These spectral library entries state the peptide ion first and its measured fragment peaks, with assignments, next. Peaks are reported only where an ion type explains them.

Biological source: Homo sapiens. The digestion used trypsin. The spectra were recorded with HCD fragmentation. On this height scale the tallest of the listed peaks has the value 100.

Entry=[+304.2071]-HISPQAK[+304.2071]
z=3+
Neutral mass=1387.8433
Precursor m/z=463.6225
- 110.071 -- 100 immonium H
- 305.216 -- 50 intact tag
- 321.699 -- 10 b3²⁺
- 365.727 -- 9 y4-NH3²⁺
- 374.235 -- 8 y4²⁺
- 414.280 -- 19 a1
- 442.275 -- 62 b1
- 451.320 -- 56 y1
- 522.355 -- 29 y2
- 555.356 -- 7 b2
- 633.393 -- 9 y3-NH3
- 642.389 -- 12 b3
Estimated probability: 90%

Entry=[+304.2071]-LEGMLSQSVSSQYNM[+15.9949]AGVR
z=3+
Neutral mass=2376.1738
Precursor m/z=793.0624
- 136.075 -- 19 immonium Y
- 175.119 -- 34 y1
- 198.087 -- 11 internal SQ-H2O
- 216.098 -- 17 internal SQ
- 274.187 -- 64 y2
- 285.118 -- 17 internal SQS-H2O
- 303.130 -- 6 internal SQS
- 305.215 -- 14 intact tag
- 331.208 -- 8 y3
- 390.305 -- 6 a1
- 402.246 -- 9 y4
- 418.299 -- 18 b1
- 547.340 -- 13 b2
- 599.325 -- 12 y6-CH4SO
- 604.363 -- 47 b3
- 663.322 -- 10 y6
- 707.407 -- 17 a4
- 735.403 -- 100 b4
- 762.387 -- 21 y7-CH4SO
- 820.491 -- 6 a5
- 826.385 -- 15 y7
- 848.487 -- 50 b5
- 890.444 -- 9 y8-CH4SO
- 917.511 -- 10 b6-H2O
- 935.520 -- 20 b6
- 977.477 -- 21 y9-CH4SO
- 1041.475 -- 9 y9
- 1063.576 -- 6 b7
- 1064.507 -- 51 y10-CH4SO
- 1128.508 -- 20 y10
- 1132.601 -- 13 b8-H2O
- 1163.575 -- 11 y11-CH4SO
- 1250.605 -- 13 y12-CH4SO
Estimated probability: 99%

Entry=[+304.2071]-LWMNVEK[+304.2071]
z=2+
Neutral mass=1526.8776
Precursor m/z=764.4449
- 159.091 -- 10 immonium W
- 305.214 -- 69 intact tag
- 390.304 -- 43 a1
- 418.299 -- 100 b1
- 451.320 -- 93 y1
- 576.383 -- 14 a2
- 580.362 -- 52 y2
- 604.377 -- 40 b2
- 679.430 -- 21 y3
- 735.416 -- 28 b3
- 793.475 -- 33 y4
- 849.459 -- 44 b4
- 920.537 -- 11 a5
- 924.510 -- 19 y5
- 948.529 -- 28 b5
- 1077.570 -- 12 b6
- 1110.592 -- 24 y6
Estimated probability: 99%